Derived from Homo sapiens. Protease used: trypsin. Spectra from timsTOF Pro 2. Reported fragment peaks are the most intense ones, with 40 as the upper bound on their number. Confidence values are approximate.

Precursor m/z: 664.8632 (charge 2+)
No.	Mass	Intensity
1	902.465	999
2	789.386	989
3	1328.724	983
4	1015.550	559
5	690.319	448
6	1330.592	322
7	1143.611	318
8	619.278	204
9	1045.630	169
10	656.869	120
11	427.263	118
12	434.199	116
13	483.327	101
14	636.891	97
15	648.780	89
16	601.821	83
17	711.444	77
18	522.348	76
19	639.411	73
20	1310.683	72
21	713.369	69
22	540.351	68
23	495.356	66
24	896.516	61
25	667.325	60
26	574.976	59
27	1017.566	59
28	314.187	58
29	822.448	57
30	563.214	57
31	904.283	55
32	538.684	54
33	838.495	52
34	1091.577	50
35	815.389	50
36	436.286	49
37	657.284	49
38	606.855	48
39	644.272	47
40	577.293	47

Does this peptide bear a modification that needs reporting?
Nope.

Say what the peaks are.
902.465 = y9 | 789.386 = y8 | 1328.724 = prec | 1015.550 = y10 | 690.319 = y7 | 1143.611 = y11 | 619.278 = y6 | 427.263 = b4 | 434.199 = y4 | 483.327 = KQLI internal | 639.411 = b6 | 540.351 = b5 | 314.187 = b3

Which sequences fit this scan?
1. GKQLIVANAGDSR: 99%

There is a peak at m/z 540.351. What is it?
What appears at m/z 540.351 is b5, namely the first 5 residues (GKQLI), charge 1+.

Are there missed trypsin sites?
Missed cleavages: 1; C-terminal to K2.

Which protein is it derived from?
Protein phosphatase 1G (PPM1G, O15355), residues 338 to 350.